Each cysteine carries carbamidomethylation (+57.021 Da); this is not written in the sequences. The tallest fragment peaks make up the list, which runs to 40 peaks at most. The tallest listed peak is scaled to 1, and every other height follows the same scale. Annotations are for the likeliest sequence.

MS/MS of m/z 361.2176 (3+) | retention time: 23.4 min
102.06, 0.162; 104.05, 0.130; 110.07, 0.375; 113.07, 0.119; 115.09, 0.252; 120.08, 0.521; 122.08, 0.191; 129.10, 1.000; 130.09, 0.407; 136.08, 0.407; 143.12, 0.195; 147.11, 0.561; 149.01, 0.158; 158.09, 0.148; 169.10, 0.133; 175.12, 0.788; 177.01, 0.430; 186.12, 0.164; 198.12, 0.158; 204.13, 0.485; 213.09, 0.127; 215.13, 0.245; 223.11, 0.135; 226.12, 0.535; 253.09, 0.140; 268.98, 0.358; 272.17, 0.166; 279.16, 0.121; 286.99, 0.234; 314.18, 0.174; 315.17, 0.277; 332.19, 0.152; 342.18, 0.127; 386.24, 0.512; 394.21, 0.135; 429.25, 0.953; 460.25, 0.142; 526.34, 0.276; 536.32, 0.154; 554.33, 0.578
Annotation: y1-H2O at 129.10; y1-NH3 at 130.09; y1 at 147.11; b2-NH3 at 169.10; b2 at 186.12; y2 at 204.13; y4^2 at 215.13; y3-H2O at 314.18; y3-NH3 at 315.17; y3 at 332.19; b4 at 386.24; y4 at 429.25; a6 at 526.34; b6-H2O at 536.32; b6 at 554.33
Hits:
1. KGSLPAVPQGK (99%)
Mods: none
Theoretical neutral mass: 1080.6291 Da
Cleavages seen: 7 of 10
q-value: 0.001
From protein: Histone H2A (A0A1I8IR38)
Location: 123-133
Observed mass: 1080.631 Da
Residues the ladder does not order: K1-G2, S3-L4, P5-A6

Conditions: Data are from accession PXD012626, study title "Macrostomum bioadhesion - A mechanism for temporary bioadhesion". The sample is from Macrostomum lignano. The digesting enzyme was trypsin. The mass spectrometer used was Q Exactive, with HCD as the fragmentation method.